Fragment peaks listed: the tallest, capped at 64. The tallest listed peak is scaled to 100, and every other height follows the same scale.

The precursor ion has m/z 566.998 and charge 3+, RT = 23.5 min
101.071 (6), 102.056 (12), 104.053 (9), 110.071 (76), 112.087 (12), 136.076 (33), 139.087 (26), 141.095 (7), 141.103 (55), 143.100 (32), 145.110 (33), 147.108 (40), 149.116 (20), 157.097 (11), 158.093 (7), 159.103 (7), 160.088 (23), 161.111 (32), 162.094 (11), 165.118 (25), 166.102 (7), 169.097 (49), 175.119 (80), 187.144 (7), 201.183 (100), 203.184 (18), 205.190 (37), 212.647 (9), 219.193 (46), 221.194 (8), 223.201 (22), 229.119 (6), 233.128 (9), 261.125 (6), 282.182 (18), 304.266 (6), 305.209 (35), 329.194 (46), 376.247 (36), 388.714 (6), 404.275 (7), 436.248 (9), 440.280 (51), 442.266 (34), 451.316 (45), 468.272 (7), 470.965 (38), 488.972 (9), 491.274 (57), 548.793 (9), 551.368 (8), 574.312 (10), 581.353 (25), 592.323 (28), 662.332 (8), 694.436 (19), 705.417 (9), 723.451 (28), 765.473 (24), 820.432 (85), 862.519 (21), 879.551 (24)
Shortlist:
#1 [iTRAQ8plex]-ADTLDPALLRPGR (0.99)
Precursor neutral mass: 1697.972 Da
Peak assignments: {"112.087": "immonium R-NH3", "158.093": "y1-NH3", "175.119": "y1", "282.182": "int(PAL)", "329.194": "y3", "376.247": "b1", "440.280": "y8²⁺", "468.272": "y4-NH3", "491.274": "b2", "551.368": "int(PALLR)", "574.312": "b3-H2O", "581.353": "y5-NH3", "592.323": "b3", "694.436": "y6-NH3", "705.417": "b4", "765.473": "y7-NH3", "820.432": "b5", "862.519": "y8-NH3", "879.551": "y8"}

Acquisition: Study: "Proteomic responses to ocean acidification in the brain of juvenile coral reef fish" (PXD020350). Origin (species): Acanthochromis polyacanthus. Sample conditions: material: whole brain; time: juvenile, 5 weeks old; extract: protein, tryptic peptides, SCX fractionated; mixed channels: control and elevated CO2 (short-term, long-term, inter-generational) for sensitive and tolerant parental phenotypes. Cleaved with trypsin. The spectra were recorded on Q Exactive HF.